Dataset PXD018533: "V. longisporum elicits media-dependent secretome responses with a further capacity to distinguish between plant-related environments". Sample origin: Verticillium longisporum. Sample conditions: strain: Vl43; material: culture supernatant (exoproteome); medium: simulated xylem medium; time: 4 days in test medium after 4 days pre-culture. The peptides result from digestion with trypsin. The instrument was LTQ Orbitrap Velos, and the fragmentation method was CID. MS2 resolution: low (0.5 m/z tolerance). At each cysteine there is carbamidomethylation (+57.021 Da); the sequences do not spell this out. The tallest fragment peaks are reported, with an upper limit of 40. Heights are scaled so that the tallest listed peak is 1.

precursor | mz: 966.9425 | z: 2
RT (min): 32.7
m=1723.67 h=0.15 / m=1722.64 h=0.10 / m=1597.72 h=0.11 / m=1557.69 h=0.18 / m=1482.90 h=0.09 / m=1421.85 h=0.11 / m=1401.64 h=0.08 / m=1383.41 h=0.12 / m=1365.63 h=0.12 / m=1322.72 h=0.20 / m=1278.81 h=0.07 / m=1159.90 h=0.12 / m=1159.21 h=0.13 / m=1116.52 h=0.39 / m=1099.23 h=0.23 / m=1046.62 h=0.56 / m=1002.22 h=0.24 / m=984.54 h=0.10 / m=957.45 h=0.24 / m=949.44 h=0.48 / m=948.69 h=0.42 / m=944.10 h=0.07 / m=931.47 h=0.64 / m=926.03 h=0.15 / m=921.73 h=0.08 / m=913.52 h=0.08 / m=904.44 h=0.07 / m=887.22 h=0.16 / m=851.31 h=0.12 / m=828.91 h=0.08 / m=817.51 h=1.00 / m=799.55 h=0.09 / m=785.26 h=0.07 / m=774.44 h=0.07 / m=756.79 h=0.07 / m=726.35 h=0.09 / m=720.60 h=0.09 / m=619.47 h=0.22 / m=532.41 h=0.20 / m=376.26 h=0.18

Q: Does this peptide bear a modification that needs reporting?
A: The answer is no.

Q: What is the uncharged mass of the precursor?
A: 1931.870 Da, the result of (m/z minus 1.00728) times 2.

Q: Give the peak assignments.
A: y(3) = 376.26, y(5) = 532.41, y(6) = 619.47, y(7) = 720.60, b(6) = 774.44, y(14)^2 = 785.26, y(8)-H2O = 799.55, y(8) = 817.51, y(15)^2 = 828.91, b(7) = 887.22, y(9)-H2O = 913.52, y(9) = 931.47, b(8)-H2O = 984.54, y(10) = 1046.62, b(9) = 1116.52, y(11) = 1159.90, y(12) = 1322.72, b(12) = 1401.64, y(13) = 1482.90, b(14) = 1557.69

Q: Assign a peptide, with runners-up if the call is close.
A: IYSSCYLDNPTSGVNSR (firm)

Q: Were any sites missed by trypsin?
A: Missed sites: 0.

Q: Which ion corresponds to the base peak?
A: It is y(8) at m/z 817.51: the last 8 residues (PTSGVNSR), charge 1+.